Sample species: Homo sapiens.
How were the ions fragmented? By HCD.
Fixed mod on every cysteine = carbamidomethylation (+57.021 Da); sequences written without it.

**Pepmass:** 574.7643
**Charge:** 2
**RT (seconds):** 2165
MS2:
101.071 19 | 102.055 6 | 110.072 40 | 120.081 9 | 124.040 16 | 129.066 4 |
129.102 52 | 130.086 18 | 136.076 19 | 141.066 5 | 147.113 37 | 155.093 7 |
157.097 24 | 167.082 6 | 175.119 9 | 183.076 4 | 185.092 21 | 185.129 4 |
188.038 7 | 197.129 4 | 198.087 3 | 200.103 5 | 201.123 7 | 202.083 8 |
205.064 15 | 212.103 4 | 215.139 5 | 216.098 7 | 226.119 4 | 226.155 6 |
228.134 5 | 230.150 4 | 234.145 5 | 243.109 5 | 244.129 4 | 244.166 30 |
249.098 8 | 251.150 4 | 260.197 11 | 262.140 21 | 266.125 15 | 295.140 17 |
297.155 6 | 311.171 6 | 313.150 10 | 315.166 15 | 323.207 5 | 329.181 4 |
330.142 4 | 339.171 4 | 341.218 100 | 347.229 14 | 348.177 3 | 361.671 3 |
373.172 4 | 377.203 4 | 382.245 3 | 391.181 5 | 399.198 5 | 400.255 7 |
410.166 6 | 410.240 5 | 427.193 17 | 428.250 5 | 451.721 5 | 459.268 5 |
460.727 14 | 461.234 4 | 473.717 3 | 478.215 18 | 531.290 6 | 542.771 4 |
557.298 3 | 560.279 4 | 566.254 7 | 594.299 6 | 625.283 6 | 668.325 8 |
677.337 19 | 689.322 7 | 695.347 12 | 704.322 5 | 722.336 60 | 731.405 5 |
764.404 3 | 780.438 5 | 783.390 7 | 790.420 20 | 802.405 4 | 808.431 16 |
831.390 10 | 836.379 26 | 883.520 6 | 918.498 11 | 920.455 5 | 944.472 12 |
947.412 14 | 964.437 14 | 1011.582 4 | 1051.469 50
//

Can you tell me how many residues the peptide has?
A total of 10 residues.

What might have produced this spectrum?
PSQNPFSEDK (prob. 99%)

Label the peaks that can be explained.
m/z 101.071: Imm-Q
m/z 102.055: Imm-E
m/z 120.081: Imm-F
m/z 129.102: y1-H2O
m/z 130.086: y1-NH3
m/z 147.113: y1
m/z 157.097: a2
m/z 167.082: b2-H2O
m/z 185.092: b2
m/z 244.129: y2-H2O
m/z 262.140: y2
m/z 295.140: b3-H2O
m/z 313.150: b3
m/z 330.142: internal SQN
m/z 361.671: y6^2+
m/z 373.172: y3-H2O
m/z 391.181: y3
m/z 399.198: a4
m/z 410.166: b4-NH3
m/z 427.193: b4
m/z 473.717: y8-H2O^2+
m/z 478.215: y4
m/z 566.254: p-NH3^2+
m/z 625.283: y5
m/z 704.322: y6-H2O
m/z 722.336: y6
m/z 836.379: y7
m/z 947.412: y8-NH3
m/z 964.437: y8
m/z 1051.469: y9

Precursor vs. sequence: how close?
theoretical_mz=574.7646; error=-0.5 ppm.